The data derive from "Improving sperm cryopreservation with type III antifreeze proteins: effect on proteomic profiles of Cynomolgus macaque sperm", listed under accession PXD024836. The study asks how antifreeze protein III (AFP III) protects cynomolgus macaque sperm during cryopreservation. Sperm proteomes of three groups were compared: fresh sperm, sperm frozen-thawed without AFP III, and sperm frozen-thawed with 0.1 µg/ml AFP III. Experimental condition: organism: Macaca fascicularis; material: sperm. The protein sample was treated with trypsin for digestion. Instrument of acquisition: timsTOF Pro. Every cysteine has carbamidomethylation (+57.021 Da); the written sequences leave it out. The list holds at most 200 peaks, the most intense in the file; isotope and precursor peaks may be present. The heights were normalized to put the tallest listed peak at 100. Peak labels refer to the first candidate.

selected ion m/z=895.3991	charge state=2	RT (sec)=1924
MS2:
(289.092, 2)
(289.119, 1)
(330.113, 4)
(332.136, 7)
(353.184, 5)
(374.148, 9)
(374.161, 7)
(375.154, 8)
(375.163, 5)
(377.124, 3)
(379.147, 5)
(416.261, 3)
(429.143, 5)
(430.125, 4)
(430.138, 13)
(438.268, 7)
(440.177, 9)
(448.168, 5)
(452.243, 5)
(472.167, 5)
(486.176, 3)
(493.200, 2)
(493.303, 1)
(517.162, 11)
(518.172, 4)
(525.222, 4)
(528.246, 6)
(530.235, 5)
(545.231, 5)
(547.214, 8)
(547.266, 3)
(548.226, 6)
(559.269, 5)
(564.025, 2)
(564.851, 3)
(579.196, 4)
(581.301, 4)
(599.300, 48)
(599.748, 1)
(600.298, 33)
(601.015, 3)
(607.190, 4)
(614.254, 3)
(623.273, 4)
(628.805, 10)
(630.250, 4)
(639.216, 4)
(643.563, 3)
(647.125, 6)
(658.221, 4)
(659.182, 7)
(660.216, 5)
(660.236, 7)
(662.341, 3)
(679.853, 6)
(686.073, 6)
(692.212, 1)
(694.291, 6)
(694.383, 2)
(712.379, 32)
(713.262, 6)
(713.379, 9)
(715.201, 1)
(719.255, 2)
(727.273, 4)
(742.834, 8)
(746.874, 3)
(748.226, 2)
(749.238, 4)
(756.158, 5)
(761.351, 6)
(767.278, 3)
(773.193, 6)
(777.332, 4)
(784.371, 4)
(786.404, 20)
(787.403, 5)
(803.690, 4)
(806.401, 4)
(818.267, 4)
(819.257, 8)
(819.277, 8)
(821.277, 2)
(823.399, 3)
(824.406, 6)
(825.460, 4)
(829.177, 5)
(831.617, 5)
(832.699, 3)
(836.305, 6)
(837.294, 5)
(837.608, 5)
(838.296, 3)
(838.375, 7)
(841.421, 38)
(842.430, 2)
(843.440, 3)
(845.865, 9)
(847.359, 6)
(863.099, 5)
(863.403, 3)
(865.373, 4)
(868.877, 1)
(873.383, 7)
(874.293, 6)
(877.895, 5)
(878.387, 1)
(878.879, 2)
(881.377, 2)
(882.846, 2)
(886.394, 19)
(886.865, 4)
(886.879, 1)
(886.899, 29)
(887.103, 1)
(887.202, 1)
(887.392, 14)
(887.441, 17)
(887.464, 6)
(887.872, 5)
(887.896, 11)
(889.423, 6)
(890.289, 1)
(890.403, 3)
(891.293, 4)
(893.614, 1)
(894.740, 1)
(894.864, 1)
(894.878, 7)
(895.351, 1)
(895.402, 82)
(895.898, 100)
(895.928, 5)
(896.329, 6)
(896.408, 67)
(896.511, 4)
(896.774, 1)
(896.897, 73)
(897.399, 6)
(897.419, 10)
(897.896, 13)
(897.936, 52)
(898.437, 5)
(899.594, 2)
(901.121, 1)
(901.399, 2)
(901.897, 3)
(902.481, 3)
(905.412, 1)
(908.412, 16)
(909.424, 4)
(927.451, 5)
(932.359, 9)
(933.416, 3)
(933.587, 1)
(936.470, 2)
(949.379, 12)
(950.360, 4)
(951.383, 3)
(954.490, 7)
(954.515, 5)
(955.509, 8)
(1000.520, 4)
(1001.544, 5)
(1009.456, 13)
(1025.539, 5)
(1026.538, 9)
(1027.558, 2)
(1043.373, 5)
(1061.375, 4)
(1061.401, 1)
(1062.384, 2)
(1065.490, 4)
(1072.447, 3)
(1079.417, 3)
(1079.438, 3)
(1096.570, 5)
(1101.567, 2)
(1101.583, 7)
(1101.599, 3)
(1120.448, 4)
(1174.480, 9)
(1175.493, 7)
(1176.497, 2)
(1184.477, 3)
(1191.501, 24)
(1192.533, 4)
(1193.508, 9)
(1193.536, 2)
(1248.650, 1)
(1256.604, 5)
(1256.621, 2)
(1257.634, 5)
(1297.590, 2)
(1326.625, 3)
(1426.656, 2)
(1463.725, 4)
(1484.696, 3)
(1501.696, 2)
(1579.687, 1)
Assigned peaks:
y3 +PEE: 374.15
y5 +PK: 599.30
y6 +I: 712.38
y7 +E: 841.42
y8 +I: 954.52
y9 +A: 1025.54
y10 +A: 1096.57
y11 +C: 1256.60
y11²⁺: 628.81
y14 +SAS: 1501.70
b2 +QC: 289.09
b8: 836.31
b9 +I: 949.38
b11 +EI: 1191.50
y7-H2O: 823.40
y7-NH3: 824.41
y12-NH3: 1326.63
y14-NH3: 1484.70
y14-NH3²⁺: 742.83
b4-H2O: 429.14
b4-NH3: 430.14
b5-NH3: 517.16
b7-NH3: 748.23
b8-NH3: 819.28
b9-NH3: 932.36
b10-NH3: 1061.40
b11-NH3: 1174.48
p-H2O²⁺: 886.39
p-NH3²⁺: 886.90
p²⁺: 895.40
PKPE internal: 452.24
y5 isotope: 600.30
y6 isotope: 713.38
y7 isotope: 842.43
p-NH3²⁺ isotope: 887.39
p²⁺ isotope: 895.90
b11-NH3 isotope: 1175.49
b11-NH3 2nd isotope: 1176.50
Call: QCSASCAAIEIPKPEE [high]
Formula: C73H120N20O28S2
Cleavages seen: 9 of 15
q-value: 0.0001
Precursor neutral mass: 1788.784 Da
Order not fixed by the main ion series: Q1-C2, S3-S5, P12-K13, P14-E16